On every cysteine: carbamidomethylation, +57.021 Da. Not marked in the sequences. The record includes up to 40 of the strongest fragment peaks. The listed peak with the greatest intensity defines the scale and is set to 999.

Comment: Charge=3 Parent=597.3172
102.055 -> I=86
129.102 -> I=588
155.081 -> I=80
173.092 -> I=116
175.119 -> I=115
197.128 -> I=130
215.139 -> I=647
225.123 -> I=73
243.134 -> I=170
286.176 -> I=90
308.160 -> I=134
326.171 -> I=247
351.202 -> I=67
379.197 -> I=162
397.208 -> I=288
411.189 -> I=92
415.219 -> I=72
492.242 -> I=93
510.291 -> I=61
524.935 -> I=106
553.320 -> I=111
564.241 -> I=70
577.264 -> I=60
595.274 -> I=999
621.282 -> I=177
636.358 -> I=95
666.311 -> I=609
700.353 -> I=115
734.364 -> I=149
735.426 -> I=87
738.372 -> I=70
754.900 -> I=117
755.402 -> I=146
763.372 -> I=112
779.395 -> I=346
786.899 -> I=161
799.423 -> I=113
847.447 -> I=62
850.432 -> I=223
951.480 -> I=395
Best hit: SRKLAEQELIETSER picked at isotope +1 (60%) / SRKLAEQ[Deamidated]ELIETSER (20%)
Deamidation and a 13C precursor both add about 1 Da.
Measured neutral mass: 1788.930 Da (M+1 peak)
Fragment matches under the best match: immonium E 102.055 | y(1) 175.119 | y(7)-18^2 415.219 | y(4) 492.242 | y(5) 621.282 | y(12)-18^2 700.353 | y(6) 734.364 | y(7) 847.447

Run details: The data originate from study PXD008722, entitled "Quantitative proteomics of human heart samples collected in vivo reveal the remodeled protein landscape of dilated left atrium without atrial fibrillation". Sample source (organism): Homo sapiens. Recorded for this sample: material: right atrium biopsy; clinical group: mitral valve regurgitation; fraction: 4. Digested with trypsin. For these measurements the instrument was Q Exactive and fragmentation was done by HCD.